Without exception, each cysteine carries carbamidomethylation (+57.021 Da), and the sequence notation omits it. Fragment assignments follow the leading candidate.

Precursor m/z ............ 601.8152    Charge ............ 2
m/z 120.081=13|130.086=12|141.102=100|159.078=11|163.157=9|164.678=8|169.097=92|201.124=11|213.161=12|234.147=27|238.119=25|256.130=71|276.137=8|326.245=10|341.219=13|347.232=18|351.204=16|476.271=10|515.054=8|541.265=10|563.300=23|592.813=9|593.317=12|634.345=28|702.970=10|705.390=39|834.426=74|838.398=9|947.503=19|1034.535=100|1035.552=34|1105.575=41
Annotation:
130.086 → y1-NH3+
141.102 → a2+
159.078 → int AS
169.097 → b2+
201.124 → int SI
234.147 → y2+
238.119 → b3-H2O+
256.130 → b3+
347.232 → y3+
351.204 → b4-H2O+
476.271 → y4+
563.300 → y5+
592.813 → p-H2O++
593.317 → p-H2O++ M+1
634.345 → y6+
705.390 → y7+
834.426 → y8+
838.398 → b9-H2O+
947.503 → y9+
1034.535 → y10+
1105.575 → y11+
Proposed peptides:
  PASIEAASELSK (near certain, 99%)
PTMs: none | Chemical formula: C51H87N13O20 | Mass error: -2.6 ppm | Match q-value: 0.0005 | Protein match: Catalase B (catB, Q877A8) | Protein positions: 579-590 | Taxon: Aspergillus oryzae | Order taken from the database: S11-K12

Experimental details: The study's record names Lathyrus oleraceus and Aspergillus oryzae RIB40. Conditions of this sample: material: aqueous extract of colonized pea; time: 7 days; medium: whole yellow pea (solid-state fermentation). Digestion: trypsin. Data were collected on Orbitrap Exploris 480.